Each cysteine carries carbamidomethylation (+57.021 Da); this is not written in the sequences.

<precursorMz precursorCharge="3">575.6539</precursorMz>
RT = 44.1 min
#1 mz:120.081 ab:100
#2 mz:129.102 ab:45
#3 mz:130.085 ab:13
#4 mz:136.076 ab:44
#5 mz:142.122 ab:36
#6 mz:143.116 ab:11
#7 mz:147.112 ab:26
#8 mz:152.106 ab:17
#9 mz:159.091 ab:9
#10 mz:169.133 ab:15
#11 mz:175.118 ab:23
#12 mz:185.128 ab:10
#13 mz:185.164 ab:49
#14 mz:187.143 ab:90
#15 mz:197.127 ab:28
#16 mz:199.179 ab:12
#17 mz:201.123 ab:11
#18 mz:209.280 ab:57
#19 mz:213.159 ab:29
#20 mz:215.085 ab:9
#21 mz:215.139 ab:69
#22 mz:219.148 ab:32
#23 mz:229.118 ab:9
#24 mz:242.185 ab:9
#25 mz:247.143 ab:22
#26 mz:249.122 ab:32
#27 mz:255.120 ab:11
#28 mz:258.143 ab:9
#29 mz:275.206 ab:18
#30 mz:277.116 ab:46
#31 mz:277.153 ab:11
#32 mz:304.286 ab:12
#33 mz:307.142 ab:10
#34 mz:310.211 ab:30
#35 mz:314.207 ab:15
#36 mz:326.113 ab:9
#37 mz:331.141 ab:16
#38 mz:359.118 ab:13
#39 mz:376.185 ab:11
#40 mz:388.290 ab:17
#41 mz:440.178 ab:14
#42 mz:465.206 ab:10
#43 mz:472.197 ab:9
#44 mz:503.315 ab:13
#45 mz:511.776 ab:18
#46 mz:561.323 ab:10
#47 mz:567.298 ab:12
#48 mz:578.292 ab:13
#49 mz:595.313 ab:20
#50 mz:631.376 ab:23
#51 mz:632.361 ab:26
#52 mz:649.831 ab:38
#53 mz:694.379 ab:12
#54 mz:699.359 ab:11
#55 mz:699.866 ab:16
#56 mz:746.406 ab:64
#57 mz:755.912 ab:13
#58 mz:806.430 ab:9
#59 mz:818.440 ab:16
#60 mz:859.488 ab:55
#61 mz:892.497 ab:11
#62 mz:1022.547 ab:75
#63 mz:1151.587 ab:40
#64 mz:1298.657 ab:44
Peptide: LTLVFEYLDQDLKK
P(correct): 0.99
PTMs: none
Elemental formula: C81H129N17O24
Monoisotopic mass: 1723.9396 Da
Mass error: +0.1 ppm
Backbone bonds with an ion: 13 of 13
Protein match: Cyclin-dependent kinase 2 homolog (TGGT1_218220, A0A125YRL6)
Protein positions: 75-88
Protein's organism: Toxoplasma gondii
Fragment annotation:
#1 mz:120.081 ab:100 <immonium F>
#2 mz:129.102 ab:45 <y1-H2O>
#3 mz:130.085 ab:13 <y1-NH3>
#4 mz:136.076 ab:44 <immonium Y>
#5 mz:142.122 ab:36 <?>
#6 mz:143.116 ab:11 <?>
#7 mz:147.112 ab:26 <y1>
#8 mz:152.106 ab:17 <?>
#9 mz:159.091 ab:9 <?>
#10 mz:169.133 ab:15 <?>
#11 mz:175.118 ab:23 <?>
#12 mz:185.128 ab:10 <?>
#13 mz:185.164 ab:49 <internal LV-CO>
#14 mz:187.143 ab:90 <a2>
#15 mz:197.127 ab:28 <b2-H2O>
#16 mz:199.179 ab:12 <?>
#17 mz:201.123 ab:11 <internal LD-CO>
#18 mz:209.280 ab:57 <?>
#19 mz:213.159 ab:29 <internal LV>
#20 mz:215.085 ab:9 <?>
#21 mz:215.139 ab:69 <b2>
#22 mz:219.148 ab:32 <internal VF-CO>
#23 mz:229.118 ab:9 <internal LD>
#24 mz:242.185 ab:9 <internal LK>
#25 mz:247.143 ab:22 <internal VF>
#26 mz:249.122 ab:32 <internal FE-CO>
#27 mz:255.120 ab:11 <?>
#28 mz:258.143 ab:9 <?>
#29 mz:275.206 ab:18 <y2>
#30 mz:277.116 ab:46 <internal FE>
#31 mz:277.153 ab:11 <internal YL>
#32 mz:304.286 ab:12 <?>
#33 mz:307.142 ab:10 <?>
#34 mz:310.211 ab:30 <b3-H2O>
#35 mz:314.207 ab:15 <internal TLV>
#36 mz:326.113 ab:9 <?>
#37 mz:331.141 ab:16 <?>
#38 mz:359.118 ab:13 <internal DQD>
#39 mz:376.185 ab:11 <internal VFE>
#40 mz:388.290 ab:17 <y3>
#41 mz:440.178 ab:14 <internal FEY>
#42 mz:465.206 ab:10 <?>
#43 mz:472.197 ab:9 <?>
#44 mz:503.315 ab:13 <y4>
#45 mz:511.776 ab:18 <y8^2>
#46 mz:561.323 ab:10 <?>
#47 mz:567.298 ab:12 <y9-H2O^2>
#48 mz:578.292 ab:13 <?>
#49 mz:595.313 ab:20 <?>
#50 mz:631.376 ab:23 <y5>
#51 mz:632.361 ab:26 <?>
#52 mz:649.831 ab:38 <y10^2>
#53 mz:694.379 ab:12 <?>
#54 mz:699.359 ab:11 <y11^2>
#55 mz:699.866 ab:16 <y11^2 M+1>
#56 mz:746.406 ab:64 <y6>
#57 mz:755.912 ab:13 <y12^2>
#58 mz:806.430 ab:9 <y13^2>
#59 mz:818.440 ab:16 <?>
#60 mz:859.488 ab:55 <y7>
#61 mz:892.497 ab:11 <?>
#62 mz:1022.547 ab:75 <y8>
#63 mz:1151.587 ab:40 <y9>
#64 mz:1298.657 ab:44 <y10>

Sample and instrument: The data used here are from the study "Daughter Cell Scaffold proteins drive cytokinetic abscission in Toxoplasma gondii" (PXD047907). Material from Toxoplasma gondii GT1 was analysed. The study characterises Daughter Cell Scaffold proteins (DCS1, DCS2, PP2A-B2/DCS3) needed for cytokinetic abscission in Toxoplasma gondii tachyzoites. HA-tagged auxin-degradable strains and the parental Tir1 strain were used in anti-HA co-immunoprecipitations, with input and bound fractions analysed by mass spectrometry to find interacting partners. Recorded for this sample: material: tachyzoites. Protein digestion was performed with trypsin. Acquisition instrument: Q Exactive.